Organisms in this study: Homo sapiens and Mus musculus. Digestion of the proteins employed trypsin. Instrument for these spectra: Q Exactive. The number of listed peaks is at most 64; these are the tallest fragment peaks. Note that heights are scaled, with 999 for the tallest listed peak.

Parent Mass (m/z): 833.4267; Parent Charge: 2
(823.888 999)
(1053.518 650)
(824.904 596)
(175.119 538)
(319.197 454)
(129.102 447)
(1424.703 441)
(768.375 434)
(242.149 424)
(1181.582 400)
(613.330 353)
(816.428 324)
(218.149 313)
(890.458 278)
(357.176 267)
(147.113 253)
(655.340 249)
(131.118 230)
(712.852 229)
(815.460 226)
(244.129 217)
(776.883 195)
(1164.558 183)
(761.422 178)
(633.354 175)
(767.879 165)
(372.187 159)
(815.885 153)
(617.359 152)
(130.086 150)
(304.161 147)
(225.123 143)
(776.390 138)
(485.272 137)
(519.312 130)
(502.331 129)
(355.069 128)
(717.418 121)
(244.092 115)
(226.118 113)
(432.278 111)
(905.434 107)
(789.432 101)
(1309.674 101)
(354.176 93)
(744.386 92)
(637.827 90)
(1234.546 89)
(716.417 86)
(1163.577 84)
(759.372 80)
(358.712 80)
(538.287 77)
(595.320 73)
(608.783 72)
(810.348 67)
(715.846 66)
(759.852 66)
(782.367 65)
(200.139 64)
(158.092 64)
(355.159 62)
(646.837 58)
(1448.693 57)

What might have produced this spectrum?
{"IQDKQYEQNSLTAK": 0.99}

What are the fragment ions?
  1053.518 y9
  824.904 prec-NH3++
  319.197 y3
  129.102 y1-H2O
  1424.703 y12
  768.375 y13-NH3++
  242.149 b2
  1181.582 y10
  613.330 b5
  218.149 y2
  890.458 y8
  357.176 b3
  147.113 y1
  655.340 y11++
  712.852 y12++
  244.129 internal-DK
  776.883 y13++
  1164.558 y10-NH3
  633.354 y6
  767.879 y13-H2O++
  372.187 internal-QDK
  130.086 y1-NH3
  225.123 b2-NH3
  776.390 b6
  485.272 b4
  519.312 y5
  244.092 internal-QD
  432.278 y4
  905.434 b7
  1309.674 y11
  744.386 y7-NH3
  759.372 b6-NH3
  595.320 b5-H2O
  608.783 b10-H2O++
  715.846 b12-H2O++
  200.139 y2-H2O
  1448.693 b12

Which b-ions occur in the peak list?
b2, b3, b4, b5, b6, b7 and b12.